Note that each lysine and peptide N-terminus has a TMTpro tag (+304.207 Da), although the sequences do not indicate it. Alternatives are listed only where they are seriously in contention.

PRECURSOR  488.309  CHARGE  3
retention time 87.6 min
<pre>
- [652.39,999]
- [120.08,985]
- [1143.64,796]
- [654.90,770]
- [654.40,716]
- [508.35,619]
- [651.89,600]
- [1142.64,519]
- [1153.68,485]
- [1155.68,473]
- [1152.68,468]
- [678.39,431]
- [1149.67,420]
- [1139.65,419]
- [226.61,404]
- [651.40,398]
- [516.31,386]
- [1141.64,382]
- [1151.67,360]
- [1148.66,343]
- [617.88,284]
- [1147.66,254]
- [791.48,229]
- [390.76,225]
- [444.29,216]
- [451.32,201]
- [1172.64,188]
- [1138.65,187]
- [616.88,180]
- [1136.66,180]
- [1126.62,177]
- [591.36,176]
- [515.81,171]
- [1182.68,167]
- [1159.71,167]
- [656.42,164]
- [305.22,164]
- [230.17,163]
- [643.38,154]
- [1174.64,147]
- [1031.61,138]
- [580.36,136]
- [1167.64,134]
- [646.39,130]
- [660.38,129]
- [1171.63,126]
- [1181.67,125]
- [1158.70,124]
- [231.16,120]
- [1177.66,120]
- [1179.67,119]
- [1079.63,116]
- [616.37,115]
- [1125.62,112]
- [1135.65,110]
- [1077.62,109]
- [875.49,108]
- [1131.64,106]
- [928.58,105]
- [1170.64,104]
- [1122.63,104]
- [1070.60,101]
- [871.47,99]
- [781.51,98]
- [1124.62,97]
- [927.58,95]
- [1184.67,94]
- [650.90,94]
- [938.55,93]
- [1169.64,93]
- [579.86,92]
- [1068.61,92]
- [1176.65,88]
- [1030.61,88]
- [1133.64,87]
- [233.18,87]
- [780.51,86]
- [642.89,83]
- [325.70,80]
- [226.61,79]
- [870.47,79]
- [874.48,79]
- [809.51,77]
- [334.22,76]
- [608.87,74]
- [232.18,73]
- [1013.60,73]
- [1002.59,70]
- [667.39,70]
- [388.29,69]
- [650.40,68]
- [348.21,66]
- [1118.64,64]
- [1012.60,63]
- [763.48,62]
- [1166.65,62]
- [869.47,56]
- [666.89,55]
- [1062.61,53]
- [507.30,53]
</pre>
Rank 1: RFSLFGK
Confidence: strong, 85%
Other contenders: RFSIFGK [very weak, 5%]
Mods: only the fixed ones
Intensity explained: 16%
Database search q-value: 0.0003
Order not shown by the fragments: F2-S3, L4-F5
Interpreted peaks for the leading candidate:
120.08  imm. F
231.16  b1^2+
305.22  tag ion
348.21  b3^2+
451.32  y1
508.35  y2
591.36  b2-NH3
678.39  b3-NH3
791.48  b4-NH3
938.55  b5-NH3
1012.60  b6
1013.60  b6 M+1

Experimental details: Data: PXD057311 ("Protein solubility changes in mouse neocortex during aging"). Organism of origin: Mus musculus. Sample details: run type: fraction series; material: neocortex; fraction: basic pH fraction 54. Protein digestion was performed with trypsin. Recorded with HCD fragmentation (instrument: Orbitrap Exploris 480).